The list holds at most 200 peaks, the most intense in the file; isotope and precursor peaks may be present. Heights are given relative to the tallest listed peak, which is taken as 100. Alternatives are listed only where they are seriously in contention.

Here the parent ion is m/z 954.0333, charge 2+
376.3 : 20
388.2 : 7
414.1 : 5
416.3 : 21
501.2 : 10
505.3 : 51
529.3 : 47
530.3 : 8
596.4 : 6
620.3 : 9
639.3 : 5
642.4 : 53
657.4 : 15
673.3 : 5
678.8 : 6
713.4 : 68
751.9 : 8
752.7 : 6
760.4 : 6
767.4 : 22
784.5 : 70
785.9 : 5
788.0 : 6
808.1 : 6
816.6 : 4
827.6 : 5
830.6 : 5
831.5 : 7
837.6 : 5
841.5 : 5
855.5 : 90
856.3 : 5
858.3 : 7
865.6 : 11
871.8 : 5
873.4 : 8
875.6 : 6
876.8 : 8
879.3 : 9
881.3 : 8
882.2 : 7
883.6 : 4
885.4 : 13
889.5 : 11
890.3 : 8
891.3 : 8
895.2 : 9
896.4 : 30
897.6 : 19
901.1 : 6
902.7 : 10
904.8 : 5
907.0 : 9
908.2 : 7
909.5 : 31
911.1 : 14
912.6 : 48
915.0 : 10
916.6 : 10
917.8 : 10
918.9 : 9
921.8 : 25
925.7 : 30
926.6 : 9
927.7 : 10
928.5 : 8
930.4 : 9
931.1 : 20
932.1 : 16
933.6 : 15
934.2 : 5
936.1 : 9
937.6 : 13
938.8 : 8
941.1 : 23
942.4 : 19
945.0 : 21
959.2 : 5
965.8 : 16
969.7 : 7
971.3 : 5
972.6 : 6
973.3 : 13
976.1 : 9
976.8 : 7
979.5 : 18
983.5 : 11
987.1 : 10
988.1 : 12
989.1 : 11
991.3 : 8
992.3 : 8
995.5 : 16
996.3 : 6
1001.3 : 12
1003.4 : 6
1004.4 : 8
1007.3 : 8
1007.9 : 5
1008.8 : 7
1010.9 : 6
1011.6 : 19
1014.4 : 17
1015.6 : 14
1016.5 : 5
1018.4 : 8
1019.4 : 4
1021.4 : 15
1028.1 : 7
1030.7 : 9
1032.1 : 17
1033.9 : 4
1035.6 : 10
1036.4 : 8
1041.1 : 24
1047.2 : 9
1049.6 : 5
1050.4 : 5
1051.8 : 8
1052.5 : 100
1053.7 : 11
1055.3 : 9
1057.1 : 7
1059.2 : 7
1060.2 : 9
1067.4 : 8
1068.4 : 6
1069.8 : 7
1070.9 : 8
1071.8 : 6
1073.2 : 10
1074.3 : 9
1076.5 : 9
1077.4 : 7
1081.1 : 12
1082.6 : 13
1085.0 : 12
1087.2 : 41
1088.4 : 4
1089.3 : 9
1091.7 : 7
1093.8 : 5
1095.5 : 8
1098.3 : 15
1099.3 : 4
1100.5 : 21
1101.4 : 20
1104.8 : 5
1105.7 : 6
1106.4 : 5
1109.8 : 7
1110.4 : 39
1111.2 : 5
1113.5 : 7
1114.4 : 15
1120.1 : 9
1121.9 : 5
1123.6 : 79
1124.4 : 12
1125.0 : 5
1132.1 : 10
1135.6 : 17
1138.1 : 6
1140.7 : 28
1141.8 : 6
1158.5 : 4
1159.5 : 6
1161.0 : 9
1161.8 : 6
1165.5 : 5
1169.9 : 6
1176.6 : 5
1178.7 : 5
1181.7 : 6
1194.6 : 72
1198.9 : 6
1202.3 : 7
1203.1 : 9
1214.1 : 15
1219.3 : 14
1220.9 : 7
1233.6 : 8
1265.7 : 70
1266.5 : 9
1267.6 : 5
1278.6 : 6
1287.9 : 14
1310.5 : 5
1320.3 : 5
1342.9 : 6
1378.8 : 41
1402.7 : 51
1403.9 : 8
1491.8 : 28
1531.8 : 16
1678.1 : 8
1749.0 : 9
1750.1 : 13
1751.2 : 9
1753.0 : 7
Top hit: (+229.16)-WLLAAAGVEFDEK(+229.16)
Posterior probability: 99%
Competing matches: none found
Calculated monoisotopic mass: 1906.0606 Da; Mass error: -4.5 ppm; Share of listed intensity explained: 43%; Bond coverage: 12 of 12; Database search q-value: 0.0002; Neutral mass: 1906.052 Da
Marked peaks: y1 376.3, a1 388.2, b1 416.3, a2 501.2, y2 505.3, b2 529.3, b2 isotope 530.3, y3 620.3, b3 642.4, b4 713.4, y4 767.4, b5 784.5, a6 827.6, b6-H2O 837.6, b6 855.5, b6 isotope 856.3, y5 896.4, y5 isotope 897.6, b7 912.6, precursor-H2O(2+) 945.0, y6 995.5, y6 isotope 996.3, b8 1011.6, y7 1052.5, y7 isotope 1053.7, y8 1123.6, b9 1140.7, b9 isotope 1141.8, y9-H2O 1176.6, y9 1194.6, y10 1265.7, y10 isotope 1266.5, b10 1287.9, y11 1378.8, b11 1402.7, b11 isotope 1403.9, y12 1491.8, b12 1531.8

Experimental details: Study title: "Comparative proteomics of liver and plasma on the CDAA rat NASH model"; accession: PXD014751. The analysed material came from Rattus norvegicus. Sample details: strain: Han Wistar (RjHan:WI); time: 12 weeks on diet; diet: CDAA and CSAA animals mixed in one TMT plex. The sample was digested using trypsin. MS/MS on Orbitrap Fusion Lumos, fragmentation by CID. Expect fragment mass errors of up to 0.5 m/z.